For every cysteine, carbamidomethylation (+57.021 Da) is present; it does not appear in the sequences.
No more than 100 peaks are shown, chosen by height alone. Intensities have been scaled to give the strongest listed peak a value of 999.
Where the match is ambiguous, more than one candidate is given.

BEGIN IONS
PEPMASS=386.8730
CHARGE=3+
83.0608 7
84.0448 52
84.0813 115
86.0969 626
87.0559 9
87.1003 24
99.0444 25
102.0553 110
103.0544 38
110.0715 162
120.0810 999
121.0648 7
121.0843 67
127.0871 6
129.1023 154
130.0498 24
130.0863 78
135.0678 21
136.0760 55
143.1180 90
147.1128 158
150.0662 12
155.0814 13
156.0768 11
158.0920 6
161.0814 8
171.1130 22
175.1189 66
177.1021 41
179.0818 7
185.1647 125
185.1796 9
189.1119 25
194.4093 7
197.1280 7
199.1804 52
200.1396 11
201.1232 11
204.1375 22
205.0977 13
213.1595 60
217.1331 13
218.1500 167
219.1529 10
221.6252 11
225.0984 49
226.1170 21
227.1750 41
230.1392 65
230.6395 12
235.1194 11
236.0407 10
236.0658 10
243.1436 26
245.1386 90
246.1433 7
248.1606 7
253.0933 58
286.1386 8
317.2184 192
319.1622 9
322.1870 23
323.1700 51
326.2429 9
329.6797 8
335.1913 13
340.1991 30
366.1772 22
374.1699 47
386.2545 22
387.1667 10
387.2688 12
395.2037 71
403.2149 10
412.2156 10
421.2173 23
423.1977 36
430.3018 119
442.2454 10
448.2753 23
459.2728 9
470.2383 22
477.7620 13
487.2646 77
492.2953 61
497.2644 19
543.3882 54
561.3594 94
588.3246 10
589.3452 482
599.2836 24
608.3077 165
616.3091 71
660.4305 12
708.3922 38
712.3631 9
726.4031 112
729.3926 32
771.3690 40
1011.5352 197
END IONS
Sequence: FGLDHPGIFR, probability 99%
Mods: none; Calculated mass: 1157.5982 Da; Precursor mass error: -0.9 ppm; Backbone bonds with an ion: 8 of 9; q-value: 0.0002; Source protein: Uncharacterized protein (NEMVEDRAFT_v1g88221, A7RNI7); Stretches of unproven order: G7-I8
Labelled peaks:
imm(F)	120.0810
imm(L/I)	86.0969
y5	589.3452
y9	1011.5352
imm(H)	110.0715
y6	726.4031
int(GL-CO)	143.1180
imm(F) M+1	121.0843
y1	175.1189
y4	492.2953
int(DH)	253.0933
int(DH-CO)	225.0984
a2	177.1021
int(GLDH)	423.1977
imm(L/I) M+1	87.1003
y2	322.1870
y7^2+	421.2173
int(LDH)	366.1772
int(GL)	171.1130
y9-H2O^2+	497.2644
int(PG)	155.0814
y8^2+	477.7620
b2	205.0977
int(HP)	235.1194
y7-H2O^2+	412.2156
int(GLD)	286.1386
int(PG-CO)	127.0871
y1-NH3	158.0920

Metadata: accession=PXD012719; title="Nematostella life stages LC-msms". The sample material stems from Nematostella vectensis. The protease used was trypsin. Measurements were performed with Q Exactive as the instrument. Fragments with a clear isotope pattern were recalculated as singly charged ions.